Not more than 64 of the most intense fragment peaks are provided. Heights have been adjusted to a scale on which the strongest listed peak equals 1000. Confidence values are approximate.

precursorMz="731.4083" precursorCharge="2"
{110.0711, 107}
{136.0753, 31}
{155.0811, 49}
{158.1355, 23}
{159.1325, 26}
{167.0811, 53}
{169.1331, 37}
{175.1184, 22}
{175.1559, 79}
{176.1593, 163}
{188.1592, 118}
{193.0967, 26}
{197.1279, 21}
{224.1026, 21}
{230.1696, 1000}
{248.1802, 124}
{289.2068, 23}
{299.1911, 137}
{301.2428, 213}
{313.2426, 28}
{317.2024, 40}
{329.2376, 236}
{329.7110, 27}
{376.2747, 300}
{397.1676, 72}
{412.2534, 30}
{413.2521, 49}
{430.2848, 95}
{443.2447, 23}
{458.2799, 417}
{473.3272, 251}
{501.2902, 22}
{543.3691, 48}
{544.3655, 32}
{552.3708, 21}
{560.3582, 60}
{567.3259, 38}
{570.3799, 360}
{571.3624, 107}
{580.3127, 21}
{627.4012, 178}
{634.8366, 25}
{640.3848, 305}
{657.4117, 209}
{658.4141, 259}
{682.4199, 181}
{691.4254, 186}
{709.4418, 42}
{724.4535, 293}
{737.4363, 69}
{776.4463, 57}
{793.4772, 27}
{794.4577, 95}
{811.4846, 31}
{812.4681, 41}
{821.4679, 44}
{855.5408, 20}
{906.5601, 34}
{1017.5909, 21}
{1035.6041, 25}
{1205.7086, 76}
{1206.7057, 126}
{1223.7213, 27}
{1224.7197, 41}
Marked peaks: 155.0811: internal PG | 230.1696: cleaved tag | 301.2428: a1 | 329.2376: b1 | 376.2747: y1 | 430.2848: a2 | 458.2799: b2 | 473.3272: y2 | 543.3691: a3 | 552.3708: y3-H2O | 570.3799: y3 | 571.3624: b3 | 627.4012: y4 | 640.3848: b4-H3PO4 | 682.4199: p-H3PO4^2 | 724.4535: y5 | 737.4363: b5-H3PO4 | 793.4772: y6-H3PO4 | 794.4577: b6-H3PO4 | 906.5601: y7-H3PO4 | 1035.6041: y8-H3PO4
Best match: [+229.1629]-VELS[+79.9663]PGPPK[+229.1629]
Confidence: 90%
Runners-up: -
Modifications: a TMT 6/10/11-plex tag on the N-terminus, phosphorylation on S4 and a TMT 6/10/11-plex tag on K9 | Theoretical neutral mass: 1460.8046 Da | Mass error: -1.7 ppm | Share of listed intensity explained: 62% | Backbone bonds with an ion: 8 of 8

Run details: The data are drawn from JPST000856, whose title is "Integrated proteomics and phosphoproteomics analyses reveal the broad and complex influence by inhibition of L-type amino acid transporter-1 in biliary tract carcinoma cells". The analysed material came from Homo sapiens. The sample: strain: KKU-100; material: biliary tract cancer cells; extract: IMAC phosphopeptide enrichment. The peptides result from digestion with trypsin. The data come from Q Exactive.